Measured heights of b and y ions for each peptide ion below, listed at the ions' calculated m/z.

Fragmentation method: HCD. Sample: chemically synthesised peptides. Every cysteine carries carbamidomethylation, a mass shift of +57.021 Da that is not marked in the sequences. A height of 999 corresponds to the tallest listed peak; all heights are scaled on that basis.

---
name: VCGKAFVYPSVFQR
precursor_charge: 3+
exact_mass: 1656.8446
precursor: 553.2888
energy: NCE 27
mz_array: [175.1190,260.1064,303.1775,332.1678,367.2032,381.7020,445.2228,448.7349,450.2459,463.2336,516.2599,549.3143,636.3464,663.3283,699.8801,733.3992,762.3967,779.8954,896.4625,925.4600,995.5309]
intensity_array: [20,70,20,10,679,50,20,120,150,50,20,120,280,100,60,999,330,90,90,160,10]
assignment: ["y1","b2","y2","b6^2","y6^2","b7^2","b4","y7^2","y3","b8^2","b5","y4","y5","b6","y12^2","y6","b7","y13^2","y7","b8","y8"]

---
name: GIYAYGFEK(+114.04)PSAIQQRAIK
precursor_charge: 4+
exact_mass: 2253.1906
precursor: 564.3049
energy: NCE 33
mz_array: [147.1128,171.1128,260.1969,334.1761,371.2242,451.9369,464.2903,507.8064,543.9739,556.3328,562.9810,615.3937,617.3355,641.0145,677.4017,695.3690,741.9230,743.4523,815.4572,843.9680,856.5363,925.4996,927.5734,961.0181,1014.6055,1111.6582,1353.7961]
intensity_array: [210,310,40,110,70,30,60,100,90,949,70,120,310,80,440,90,320,370,310,899,120,569,100,250,130,999,50]
assignment: ["y1","b2","y2","b3","y10^3","y11^3","y8^2","y9^2","y13^3","y10^2","y14^3","y5","y15^3","y16^3","y11^2","y17^3","y12^2","y6","y13^2","y14^2","y7","y15^2","y8","y16^2","y9","y10","y11"]

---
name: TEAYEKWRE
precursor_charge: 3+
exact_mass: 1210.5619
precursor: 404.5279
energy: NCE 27
mz_array: [231.0975,302.1347,304.1616,309.6715,374.1928,455.7245,490.2408,491.2431,555.7643,618.3358,747.3784,910.4418]
intensity_array: [130,20,60,40,60,280,290,999,480,250,260,60]
assignment: ["b2","b3","y2","y4^2","y5^2","y6^2","y3","y7^2","y8^2","y4","y5","y6"]

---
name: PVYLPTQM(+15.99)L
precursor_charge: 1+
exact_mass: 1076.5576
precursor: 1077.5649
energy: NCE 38
mz_array: [132.1019,197.1284,279.1373,360.1918,407.1959,473.2758,508.2436,570.3286,605.2963]
intensity_array: [20,999,180,679,60,70,30,20,160]
assignment: ["y1","b2","y2","b3","y3","b4","y4","b5","y5"]

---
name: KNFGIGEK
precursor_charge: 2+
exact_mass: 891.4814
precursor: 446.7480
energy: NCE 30
mz_array: [147.1128,243.1452,276.1554,333.1768,390.2136,446.2609,503.2824,560.3191,617.3406,650.3508,746.3832,764.3937]
intensity_array: [409,57,79,352,45,193,341,57,45,568,148,999]
assignment: ["y1","b2","y2","y3","b3","y4","y5","b5","b6","y6","b7","y7"]

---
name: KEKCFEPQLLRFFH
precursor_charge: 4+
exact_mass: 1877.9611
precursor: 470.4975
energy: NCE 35
mz_array: [156.0768,258.1448,273.6389,303.1452,347.1731,353.2029,360.2030,386.2398,411.6944,416.7451,450.2136,460.2207,477.2589,480.7743,529.3007,541.2818,546.2704,584.2960,593.8220,606.3147,667.3562,693.3389,719.3987,747.3715,822.3815,832.4828,960.5414,1057.5941]
intensity_array: [999,50,20,80,20,250,30,30,50,90,50,20,10,140,989,40,20,30,30,80,30,10,140,30,20,230,100,50]
assignment: ["y1","b2","b4^2","y2","b5^2","y8^3","y5^2","b3","b6^2","y6^2","y3","b7^2","b11^3","y7^2","y8^2","y12^3","b4","y13^3","y9^2","y4","y10^2","b5","y5","y11^2","b6","y6","y7","y8"]

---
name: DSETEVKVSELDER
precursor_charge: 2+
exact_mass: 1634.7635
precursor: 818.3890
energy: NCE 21
mz_array: [175.1190,304.1616,332.1089,433.1565,532.2725,562.1991,602.3144,652.8383,661.2675,717.3596,748.3472,760.8755,847.4156,888.4309,975.5106,1074.5790,1104.5055,1203.6216,1217.5896,1332.6166,1461.6592]
intensity_array: [40,999,20,40,80,130,40,300,200,30,380,470,380,270,340,160,40,40,30,529,30]
assignment: ["y1","y2","b3","b4","y4","b5","y10^2","y11^2","b6","y12^2","y6","y13^2","y7","b8","y8","y9","b10","y10","b11","b12","b13"]